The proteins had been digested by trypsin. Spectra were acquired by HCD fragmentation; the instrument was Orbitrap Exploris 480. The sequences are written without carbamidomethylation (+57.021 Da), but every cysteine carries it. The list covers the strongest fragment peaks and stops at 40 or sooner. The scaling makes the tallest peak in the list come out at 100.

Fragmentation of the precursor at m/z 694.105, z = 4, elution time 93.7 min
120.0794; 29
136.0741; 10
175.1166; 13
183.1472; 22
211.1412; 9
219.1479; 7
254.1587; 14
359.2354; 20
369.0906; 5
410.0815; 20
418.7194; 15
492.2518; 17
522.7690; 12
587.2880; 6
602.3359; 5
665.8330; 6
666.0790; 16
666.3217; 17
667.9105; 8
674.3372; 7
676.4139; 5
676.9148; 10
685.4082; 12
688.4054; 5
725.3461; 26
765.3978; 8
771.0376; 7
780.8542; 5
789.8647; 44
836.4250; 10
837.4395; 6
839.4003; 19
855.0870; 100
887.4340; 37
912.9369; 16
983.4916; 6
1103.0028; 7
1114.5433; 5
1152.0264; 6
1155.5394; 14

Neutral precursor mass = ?
Take the m/z, subtract 1.00728, multiply what remains by 4, and you get 2772.391 Da.

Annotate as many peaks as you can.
{"175.1166": "y1+", "359.2354": "y3+", "674.3372": "y6+", "522.7690": "y9++", "587.2880": "y10++", "725.3461": "y12++", "789.8647": "y13++", "839.4003": "y14++", "912.9369": "y15++", "1155.5394": "y20++", "855.0870": "y22+++", "887.4340": "y23+++", "211.1412": "b2+", "780.8542": "y13-H2O++", "183.1472": "a2+", "254.1587": "internal PR", "602.3359": "internal PPRPPG", "120.0794": "imm F", "136.0741": "imm Y"}

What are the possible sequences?
1. IPPRPPGYAFVEFEEVRDAEDAIR (0.99)

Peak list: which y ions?
y1, y3, y6, y9, y10, y12, y13, y14, y15, y20, y22 and y23.